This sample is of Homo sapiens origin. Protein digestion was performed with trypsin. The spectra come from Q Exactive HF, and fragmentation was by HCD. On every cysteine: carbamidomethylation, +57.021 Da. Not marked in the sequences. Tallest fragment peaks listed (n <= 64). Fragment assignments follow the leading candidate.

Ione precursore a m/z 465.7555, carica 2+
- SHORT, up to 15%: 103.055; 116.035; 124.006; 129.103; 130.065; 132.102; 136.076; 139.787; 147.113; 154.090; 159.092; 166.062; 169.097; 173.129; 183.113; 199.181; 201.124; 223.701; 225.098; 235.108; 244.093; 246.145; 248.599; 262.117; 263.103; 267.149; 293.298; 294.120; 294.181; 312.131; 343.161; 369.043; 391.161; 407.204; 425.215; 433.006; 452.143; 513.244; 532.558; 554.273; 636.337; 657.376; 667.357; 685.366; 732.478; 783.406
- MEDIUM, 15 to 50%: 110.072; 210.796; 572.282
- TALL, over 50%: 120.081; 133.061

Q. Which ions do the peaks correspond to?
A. {"110.072": "immonium H", "116.035": "y1-NH3", "120.081": "immonium F", "133.061": "y1", "173.129": "internal-SI-CO", "183.113": "internal-SI-H2O", "201.124": "internal-SI", "225.098": "b2", "246.145": "y2", "294.120": "b3-H2O", "312.131": "b3", "407.204": "b4-H2O", "425.215": "b4", "554.273": "b5-H2O", "572.282": "b5", "657.376": "a6", "667.357": "b6-H2O", "685.366": "b6"}

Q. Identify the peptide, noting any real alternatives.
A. SHSIFLIN
P(correct): 0.99
Runners-up: none found

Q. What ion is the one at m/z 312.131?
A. Ion: b3. m/z: 312.131. Corresponds to the first 3 residues (SHS), charge 1+.

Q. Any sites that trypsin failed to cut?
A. Missed cleavages: none.